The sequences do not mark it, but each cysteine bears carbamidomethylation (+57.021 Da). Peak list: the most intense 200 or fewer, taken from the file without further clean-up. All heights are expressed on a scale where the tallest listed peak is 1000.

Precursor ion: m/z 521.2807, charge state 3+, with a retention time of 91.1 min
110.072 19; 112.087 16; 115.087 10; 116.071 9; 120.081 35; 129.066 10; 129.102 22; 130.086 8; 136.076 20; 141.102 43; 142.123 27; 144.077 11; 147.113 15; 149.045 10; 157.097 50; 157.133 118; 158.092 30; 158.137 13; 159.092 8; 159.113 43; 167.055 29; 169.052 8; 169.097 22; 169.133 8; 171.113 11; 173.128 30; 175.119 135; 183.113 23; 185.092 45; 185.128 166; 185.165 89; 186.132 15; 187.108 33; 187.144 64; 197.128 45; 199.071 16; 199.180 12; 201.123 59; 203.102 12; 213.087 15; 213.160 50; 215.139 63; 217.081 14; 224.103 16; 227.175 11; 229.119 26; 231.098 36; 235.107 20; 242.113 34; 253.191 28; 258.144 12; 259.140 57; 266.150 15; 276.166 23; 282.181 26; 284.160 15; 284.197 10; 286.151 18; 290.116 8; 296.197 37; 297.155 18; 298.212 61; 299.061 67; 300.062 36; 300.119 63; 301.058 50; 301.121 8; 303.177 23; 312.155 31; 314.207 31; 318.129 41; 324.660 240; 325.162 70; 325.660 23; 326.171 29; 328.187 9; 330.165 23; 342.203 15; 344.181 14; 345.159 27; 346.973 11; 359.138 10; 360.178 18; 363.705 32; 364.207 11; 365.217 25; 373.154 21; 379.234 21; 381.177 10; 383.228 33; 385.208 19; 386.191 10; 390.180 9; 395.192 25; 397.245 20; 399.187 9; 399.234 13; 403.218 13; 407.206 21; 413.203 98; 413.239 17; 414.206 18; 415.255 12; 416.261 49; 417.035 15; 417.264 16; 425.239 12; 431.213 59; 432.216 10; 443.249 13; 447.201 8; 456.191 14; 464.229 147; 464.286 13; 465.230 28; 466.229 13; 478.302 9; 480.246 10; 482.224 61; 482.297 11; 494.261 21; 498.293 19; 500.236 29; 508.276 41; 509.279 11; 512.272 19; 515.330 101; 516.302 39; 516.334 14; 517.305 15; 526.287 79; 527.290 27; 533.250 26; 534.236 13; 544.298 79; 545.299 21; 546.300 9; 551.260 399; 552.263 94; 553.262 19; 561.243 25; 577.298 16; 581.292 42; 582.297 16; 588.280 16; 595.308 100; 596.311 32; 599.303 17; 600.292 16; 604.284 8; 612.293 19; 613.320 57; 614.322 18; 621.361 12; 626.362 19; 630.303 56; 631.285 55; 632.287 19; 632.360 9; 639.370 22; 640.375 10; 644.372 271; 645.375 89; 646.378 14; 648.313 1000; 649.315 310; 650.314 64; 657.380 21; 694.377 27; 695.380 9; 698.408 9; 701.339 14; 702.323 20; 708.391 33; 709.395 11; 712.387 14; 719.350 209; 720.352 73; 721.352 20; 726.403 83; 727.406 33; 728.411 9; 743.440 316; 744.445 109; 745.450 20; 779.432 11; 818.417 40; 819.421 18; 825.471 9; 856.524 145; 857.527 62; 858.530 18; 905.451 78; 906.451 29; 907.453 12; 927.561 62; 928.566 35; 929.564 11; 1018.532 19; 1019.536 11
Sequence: ITESLLSVAPSGMTR
Posterior probability: 0.99
Could also be: none
PTMs: none | Elemental formula: C66H116N18O23S | Monoisotopic mass: 1560.8181 Da | Explained intensity: 59% | Protein: 4-aminobutyrate aminotransferase, mitochondrial (abat, A0A8C4DWV3) | Protein positions: 150-164 | Species: Dicentrarchus labrax
What each peak is: 112.09 -> Imm-R-NH3; 141.10 -> int. AP-CO; 157.10 -> int. PS-CO; 158.09 -> y1-NH3; 159.11 -> int. SV-CO; 169.10 -> int. AP; 171.11 -> int. VA; 173.13 -> int. SL-CO; 175.12 -> y1; 183.11 -> int. SL-H2O; 185.09 -> int. PS; 187.11 -> int. SV; 187.14 -> a2; 197.13 -> b2-H2O; 199.07 -> int. ES-H2O; 199.18 -> int. LL-CO; 201.12 -> int. SL; 203.10 -> int. TE-CO; 213.09 -> int. TE-H2O; 215.14 -> b2; 217.08 -> int. ES; 224.10 -> y4-NH3²⁺; 227.18 -> int. LL; 231.10 -> int. TE; 242.11 -> int. PSG; 258.14 -> int. SVA; 259.14 -> y2-NH3; 276.17 -> y2; 290.12 -> int. GMT; 296.20 -> int. SLL-H2O; 300.12 -> int. TES-H2O; 301.12 -> int. TES-H2O+i; 312.16 -> int. ESL-H2O; 314.21 -> int. SLL; 318.13 -> int. TES; 324.66 -> y6²⁺; 325.16 -> y6²⁺+i; 325.66 -> y6²⁺+2i; 326.17 -> b3-H2O; 330.17 -> int. ESL; 344.18 -> b3; 360.18 -> y7²⁺; 373.15 -> int. PSGM; 390.18 -> y3-NH3; 403.22 -> a4; 407.21 -> y3; 413.20 -> b4-H2O; 414.21 -> b4-H2O+i; 431.21 -> b4; 432.22 -> b4+i; 443.25 -> int. ESLL; 447.20 -> y4-NH3; 464.23 -> y4; 465.23 -> y4+i; 516.30 -> a5; 517.31 -> a5+i; 526.29 -> b5-H2O; 527.29 -> b5-H2O+i; 533.25 -> y5-H2O; 534.24 -> y5-NH3; 544.30 -> b5; 545.30 -> b5+i; 546.30 -> b5+2i; 551.26 -> y5; 552.26 -> y5+i; 553.26 -> y5+2i; 630.30 -> y6-H2O; 631.29 -> y6-NH3; 632.29 -> y6-NH3+i; 639.37 -> b6-H2O; 640.38 -> b6-H2O+i; 648.31 -> y6; 649.32 -> y6+i; 650.31 -> y6+2i; 657.38 -> b6; 701.34 -> y7-H2O; 702.32 -> y7-NH3; 719.35 -> y7; 720.35 -> y7+i; 721.35 -> y7+2i; 726.40 -> b7-H2O; 727.41 -> b7-H2O+i; 728.41 -> b7-H2O+2i; 818.42 -> y8; 819.42 -> y8+i; 825.47 -> b8-H2O; 905.45 -> y9; 906.45 -> y9+i; 907.45 -> y9+2i; 1018.53 -> y10; 1019.54 -> y10+i
Further peaks fit a co-eluting peptide: LAIVEVLQR/2 at m/z 520.83, with 185.13 -> b2; 298.21 -> b3; 303.18 -> y2; 416.26 -> y3; 515.33 -> y4; 644.37 -> y5; 743.44 -> y6; 856.52 -> y7; 927.56 -> y8

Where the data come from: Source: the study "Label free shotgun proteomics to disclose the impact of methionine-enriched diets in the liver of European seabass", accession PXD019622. Species: Dicentrarchus labrax. The sample: material: liver; time: 85 days of feeding. Digest: trypsin. Analysis was carried out on Q Exactive.